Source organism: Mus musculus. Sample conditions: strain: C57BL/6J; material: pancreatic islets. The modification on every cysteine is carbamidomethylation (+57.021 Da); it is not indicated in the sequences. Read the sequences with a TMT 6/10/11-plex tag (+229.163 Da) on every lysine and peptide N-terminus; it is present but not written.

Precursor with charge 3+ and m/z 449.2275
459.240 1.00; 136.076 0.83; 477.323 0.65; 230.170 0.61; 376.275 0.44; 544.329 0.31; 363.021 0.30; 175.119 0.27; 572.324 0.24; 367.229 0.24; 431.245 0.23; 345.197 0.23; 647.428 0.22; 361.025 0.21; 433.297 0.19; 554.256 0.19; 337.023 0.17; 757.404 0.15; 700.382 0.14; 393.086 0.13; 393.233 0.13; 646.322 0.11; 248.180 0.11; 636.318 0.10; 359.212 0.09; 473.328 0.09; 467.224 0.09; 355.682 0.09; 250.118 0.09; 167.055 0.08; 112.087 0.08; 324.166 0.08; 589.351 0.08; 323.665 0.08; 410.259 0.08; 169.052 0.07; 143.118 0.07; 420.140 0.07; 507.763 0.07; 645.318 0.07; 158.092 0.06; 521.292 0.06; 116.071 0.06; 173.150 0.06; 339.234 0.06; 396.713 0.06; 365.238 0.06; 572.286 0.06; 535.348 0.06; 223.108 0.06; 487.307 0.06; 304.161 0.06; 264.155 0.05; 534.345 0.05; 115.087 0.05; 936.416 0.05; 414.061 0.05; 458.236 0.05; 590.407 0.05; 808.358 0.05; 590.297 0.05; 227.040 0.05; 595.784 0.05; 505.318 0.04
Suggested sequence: YQN[+0.9840]RSYER
Match probability: 99%
Precursor error: -1.4 ppm
Explained intensity: 29%
Precursor neutral mass: 1344.661 Da
Residues whose order the peaks leave open: none
Annotation: immonium R-NH3 at 112.087; immonium Y at 136.076; y1-NH3 at 158.092; y1 at 175.119; whole tag at 230.170; y2 at 304.161; y5++ at 355.682; a1 at 365.238; b1 at 393.233; b4++ at 396.713; y3 at 467.224; b2 at 521.292; y4 at 554.256; b3 at 636.318; y6-NH3 at 808.358; y7-NH3 at 936.416